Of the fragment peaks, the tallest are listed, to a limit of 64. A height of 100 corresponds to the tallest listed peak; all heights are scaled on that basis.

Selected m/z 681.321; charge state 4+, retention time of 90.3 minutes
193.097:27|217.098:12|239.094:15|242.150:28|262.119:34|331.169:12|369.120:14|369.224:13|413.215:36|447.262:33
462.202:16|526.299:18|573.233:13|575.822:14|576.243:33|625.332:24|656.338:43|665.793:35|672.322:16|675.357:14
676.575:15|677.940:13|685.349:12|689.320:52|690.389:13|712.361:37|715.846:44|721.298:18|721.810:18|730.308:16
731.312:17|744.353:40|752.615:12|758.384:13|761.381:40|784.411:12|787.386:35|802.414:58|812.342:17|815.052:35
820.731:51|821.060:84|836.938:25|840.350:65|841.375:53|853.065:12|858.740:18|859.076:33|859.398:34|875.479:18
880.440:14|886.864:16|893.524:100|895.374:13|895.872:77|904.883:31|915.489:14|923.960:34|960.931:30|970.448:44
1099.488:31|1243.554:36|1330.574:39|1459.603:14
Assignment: VQSGM(ox)GLILQGYESGSEEEGEIHEK (99%)
PTMs: oxidation on M5; Molecular formula: C114H180N30O45S; Share of listed intensity explained: 39%; Bonds covered: 13 of 24; From protein: Serine/threonine-protein kinase PRP4 homolog (PRP4K, Q13523); Position in protein: 129-153; Taxon: Homo sapiens; Observed mass: 2721.255 Da; Order not shown by the fragments: V1-G6, G11-Y12, G15-S16, G20-E21, H23-K25
Fragment annotation: 413.22 -> y(3) | 526.30 -> y(4) | 576.24 -> b(6) | 625.33 -> b(7)-CH4SO | 665.79 -> y(12)^2 | 689.32 -> b(7) | 712.36 -> y(6) | 721.30 -> y(13)-H2O^2 | 721.81 -> y(13)-NH3^2 | 730.31 -> y(13)^2 | 784.41 -> b(8)-H2O | 802.41 -> b(8) | 840.35 -> y(15)^2 | 895.37 -> y(16)-H2O^2 | 895.87 -> y(16)-NH3^2 | 915.49 -> b(9) | 960.93 -> y(17)^2 | 970.45 -> y(8) | 1099.49 -> y(9) | 1243.55 -> y(11) | 1330.57 -> y(12) | 1459.60 -> y(13)

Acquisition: organism=Homo sapiens. The sample: strain: HEK293T; material: cells. The enzyme used for digestion was trypsin. For these spectra the fragmentation method was HCD.